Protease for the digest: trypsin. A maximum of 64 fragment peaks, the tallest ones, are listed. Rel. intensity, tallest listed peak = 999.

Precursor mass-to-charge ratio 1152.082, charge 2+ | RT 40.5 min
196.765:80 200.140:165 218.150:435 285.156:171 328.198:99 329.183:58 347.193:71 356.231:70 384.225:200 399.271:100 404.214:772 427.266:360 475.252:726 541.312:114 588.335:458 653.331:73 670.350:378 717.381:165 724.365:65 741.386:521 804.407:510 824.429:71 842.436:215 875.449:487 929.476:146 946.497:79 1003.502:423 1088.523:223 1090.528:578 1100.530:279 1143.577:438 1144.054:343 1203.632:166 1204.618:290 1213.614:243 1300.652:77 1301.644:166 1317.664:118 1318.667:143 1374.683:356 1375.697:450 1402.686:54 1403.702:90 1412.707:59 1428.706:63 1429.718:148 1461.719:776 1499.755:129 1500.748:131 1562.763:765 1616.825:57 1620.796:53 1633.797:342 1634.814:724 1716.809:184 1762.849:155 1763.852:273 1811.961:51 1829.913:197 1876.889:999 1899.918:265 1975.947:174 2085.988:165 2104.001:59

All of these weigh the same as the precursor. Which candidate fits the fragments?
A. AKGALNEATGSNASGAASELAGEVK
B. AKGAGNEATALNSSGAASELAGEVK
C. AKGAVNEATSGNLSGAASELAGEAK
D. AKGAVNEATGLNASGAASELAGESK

C. b and y ions matched in the spectrum: 5 for A, 4 for B, 36 for C and 15 for D.

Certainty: 0.99
Annotation:
| m/z | ion |
|---|---|
| 1876.889 | y20 |
| 1461.719 | y16 |
| 404.214 | y4 |
| 1562.763 | y17 |
| 475.252 | y5 |
| 1090.528 | y12 |
| 741.386 | b8 |
| 804.407 | y8 |
| 875.449 | y9 |
| 588.335 | y6 |
| 1375.697 | y15+i |
| 1143.577 | p-17^2 |
| 218.150 | y2 |
| 1003.502 | y11 |
| 670.350 | b7 |
| 427.266 | b5 |
| 1374.683 | y15 |
| 1633.797 | y18 |
| 1100.530 | b12 |
| 1763.852 | y19+i |
| 1899.918 | b21 |
| 1213.614 | b13 |
| 842.436 | b9 |
| 1975.947 | y21 |
| 285.156 | internal AVN |
| 1203.632 | y13 |
| 200.140 | b2 |
| 717.381 | y7 |
| 2085.988 | b23 |
| 1762.849 | y19 |
| 929.476 | b10 |
| 1318.667 | y14+i |
| 1500.748 | b17+i |
| 1499.755 | b17 |
| 1317.664 | y14 |
| 541.312 | b6 |
| 399.271 | a5 |
| 328.198 | b4 |
| 946.497 | y10 |
| 1300.652 | b14 |
| 653.331 | b7-17 |
| 347.193 | y3 |
| 824.429 | b9-18 |
| 356.231 | internal KGAV |
| 724.365 | b8-17 |
| 1428.706 | b16 |
| 2104.001 | y23 |
| 329.183 | y3-18 |